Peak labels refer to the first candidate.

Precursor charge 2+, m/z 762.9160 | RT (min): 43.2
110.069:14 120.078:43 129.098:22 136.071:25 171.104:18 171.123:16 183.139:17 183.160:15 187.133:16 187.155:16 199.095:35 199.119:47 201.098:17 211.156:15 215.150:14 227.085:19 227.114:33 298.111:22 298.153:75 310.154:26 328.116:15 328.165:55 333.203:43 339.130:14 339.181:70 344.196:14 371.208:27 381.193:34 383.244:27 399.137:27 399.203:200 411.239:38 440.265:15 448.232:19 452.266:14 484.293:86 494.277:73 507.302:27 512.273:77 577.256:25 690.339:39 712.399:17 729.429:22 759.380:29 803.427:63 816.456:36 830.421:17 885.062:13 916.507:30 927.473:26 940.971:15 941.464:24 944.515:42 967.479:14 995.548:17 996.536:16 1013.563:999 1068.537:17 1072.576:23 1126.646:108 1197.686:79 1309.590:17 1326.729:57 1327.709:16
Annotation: y9+ at 1013.563, y10+ at 1126.646, y11+ at 1197.686, b5+ at 512.273, y7+ at 803.427, y12+ at 1326.729, y6+ at 690.339, y8+ at 916.507, y5+ at 577.256, y9-H2O+ at 995.548, y13++ at 712.399, y9-NH3+ at 996.536
Possible peptides:
* TPEALPILLEDASR 0.99
Chemical formula: C67H113N17O23
Error: -1.4 ppm
Backbone bonds with an ion: 9 of 13
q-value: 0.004
Source protein: Aspartate--tRNA ligase, cytoplasmic (DPS1, P04802)
Organism: Saccharomyces cerevisiae
Peptide ends: one end was not made by the enzyme
Residues the ladder does not order: E10-R14

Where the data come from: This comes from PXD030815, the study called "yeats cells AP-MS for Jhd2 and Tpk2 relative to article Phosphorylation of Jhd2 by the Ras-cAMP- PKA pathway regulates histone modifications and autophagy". organism=Saccharomyces cerevisiae. The study asks how glucose availability, via the Ras-cAMP-PKA pathway, regulates histone H3K4 trimethylation through phosphorylation of the demethylase Jhd2 by the PKA subunit Tpk2. Affinity purification-mass spectrometry of tagged Jhd2 and Tpk2 from yeast was used to find interacting proteins and to map Jhd2 phosphorylation sites (S321, S340). Conditions of this sample: material: affinity-purified protein complexes from cell lysate; medium: YPD rich medium; time: grown to OD600 1.0; extract: anti-FLAG or IgG bead affinity purification, on-bead trypsin digest. The proteins had been digested by trypsin. The instrument in this experiment was Q Exactive HF; ions were fragmented by HCD.